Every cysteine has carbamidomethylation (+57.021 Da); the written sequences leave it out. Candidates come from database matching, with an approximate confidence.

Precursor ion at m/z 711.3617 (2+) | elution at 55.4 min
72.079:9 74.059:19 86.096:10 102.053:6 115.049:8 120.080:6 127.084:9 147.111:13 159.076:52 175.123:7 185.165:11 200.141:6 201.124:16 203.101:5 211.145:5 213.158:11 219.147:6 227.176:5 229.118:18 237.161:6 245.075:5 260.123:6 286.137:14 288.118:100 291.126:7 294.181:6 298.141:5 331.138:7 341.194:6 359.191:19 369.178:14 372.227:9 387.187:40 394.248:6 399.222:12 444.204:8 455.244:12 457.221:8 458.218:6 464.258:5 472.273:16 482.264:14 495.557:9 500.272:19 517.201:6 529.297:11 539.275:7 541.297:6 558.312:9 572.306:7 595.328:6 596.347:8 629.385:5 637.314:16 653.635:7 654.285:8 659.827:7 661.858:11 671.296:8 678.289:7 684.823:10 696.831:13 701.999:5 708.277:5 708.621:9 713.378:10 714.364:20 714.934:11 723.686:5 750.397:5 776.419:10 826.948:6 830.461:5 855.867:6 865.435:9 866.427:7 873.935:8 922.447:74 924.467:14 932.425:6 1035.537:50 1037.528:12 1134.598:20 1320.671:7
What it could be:
1) TGEVLGDLDEVFK	confident
PTMs: none
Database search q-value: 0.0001
Organism: Pseudomonas taiwanensis
Residues whose order the peaks leave open: D9-V11
Fragment ions: 72.08 = imm. V, 74.06 = a1, 86.10 = imm. L/I, 102.05 = imm. E, 120.08 = imm. F, 147.11 = y1, 159.08 = b2, 185.17 = int. VL-28, 201.12 = int. EV-28, 213.16 = int. VL, 229.12 = int. EV, 245.08 = int. DE, 260.12 = a3, 286.14 = int. GEV, 288.12 = b3, 294.18 = y2, 359.19 = a4, 369.18 = b4-18, 387.19 = b4, 399.22 = int. GEVL, 472.27 = a5, 482.26 = b5-18, 500.27 = b5, 539.28 = b6-18, 637.31 = y5, 750.40 = y6, 865.44 = y7, 922.45 = y8, 1035.54 = y9, 1134.60 = y10, 1320.67 = y12

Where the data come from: The sample was taken from Pseudomonas taiwanensis. Recorded for this sample: strain: VLB120; material: cells. The protease used was trypsin. Data acquired on 6550 iFunnel Q-TOF LC/MS.